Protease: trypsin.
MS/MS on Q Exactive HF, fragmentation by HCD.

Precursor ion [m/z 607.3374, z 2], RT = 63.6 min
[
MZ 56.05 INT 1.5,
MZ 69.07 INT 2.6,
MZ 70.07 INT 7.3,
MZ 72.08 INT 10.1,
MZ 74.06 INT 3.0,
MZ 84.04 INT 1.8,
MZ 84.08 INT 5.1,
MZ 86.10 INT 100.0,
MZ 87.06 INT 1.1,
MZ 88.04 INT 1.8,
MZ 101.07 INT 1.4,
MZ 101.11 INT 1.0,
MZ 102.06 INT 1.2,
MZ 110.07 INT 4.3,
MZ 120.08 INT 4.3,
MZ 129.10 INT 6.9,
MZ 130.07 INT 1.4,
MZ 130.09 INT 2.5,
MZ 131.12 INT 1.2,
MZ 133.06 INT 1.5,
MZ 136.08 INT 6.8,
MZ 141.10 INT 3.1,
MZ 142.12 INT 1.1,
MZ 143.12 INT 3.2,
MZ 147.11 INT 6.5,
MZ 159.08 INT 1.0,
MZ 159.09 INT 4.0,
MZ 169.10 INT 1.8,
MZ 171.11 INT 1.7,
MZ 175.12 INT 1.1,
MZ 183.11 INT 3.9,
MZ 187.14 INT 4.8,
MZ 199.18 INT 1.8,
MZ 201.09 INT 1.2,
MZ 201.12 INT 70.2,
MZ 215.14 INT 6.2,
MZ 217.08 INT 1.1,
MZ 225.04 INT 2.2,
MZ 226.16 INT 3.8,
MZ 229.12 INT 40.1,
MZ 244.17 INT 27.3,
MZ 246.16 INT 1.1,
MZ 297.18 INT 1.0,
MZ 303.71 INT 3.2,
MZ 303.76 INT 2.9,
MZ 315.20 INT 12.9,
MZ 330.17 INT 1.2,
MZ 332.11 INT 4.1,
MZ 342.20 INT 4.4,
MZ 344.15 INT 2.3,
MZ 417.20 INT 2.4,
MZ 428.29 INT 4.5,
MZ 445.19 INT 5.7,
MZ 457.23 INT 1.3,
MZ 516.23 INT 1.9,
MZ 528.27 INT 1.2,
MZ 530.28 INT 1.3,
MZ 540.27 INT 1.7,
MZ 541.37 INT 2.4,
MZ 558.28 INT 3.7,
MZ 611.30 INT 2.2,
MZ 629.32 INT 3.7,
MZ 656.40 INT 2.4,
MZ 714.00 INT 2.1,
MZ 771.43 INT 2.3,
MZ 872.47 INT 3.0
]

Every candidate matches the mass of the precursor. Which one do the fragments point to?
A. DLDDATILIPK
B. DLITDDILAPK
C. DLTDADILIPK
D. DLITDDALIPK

B
Matched b and y ion counts: 4 for A, 11 for B, 6 for C and 9 for D.

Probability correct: 0.99
Peak annotations:
- L/I immonium, 86.10
- a2, 201.12
- b2, 229.12
- y2, 244.17
- y3, 315.20
- P immonium, 70.07
- y1-H2O, 129.10
- y1, 147.11
- IT internal, 215.14
- ITDD internal, 445.19
- K-NH3 immonium, 84.08
- IT-CO internal, 187.14
- y4, 428.29
- b3, 342.20
- TDD internal, 332.11
- y2-H2O, 226.16
- b5, 558.28
- AP-CO internal, 141.10
- T immonium, 74.06
- y8, 872.47
- y1-NH3, 130.09
- y5, 541.37
- y6, 656.40
- y7, 771.43
- DDI internal, 344.15
- a1, 88.04
- AP internal, 169.10
- b5-H2O, 540.27
- DDIL internal, 457.23
- a5, 530.28
- ITD internal, 330.17
- TD internal, 217.08
- K immonium, 101.11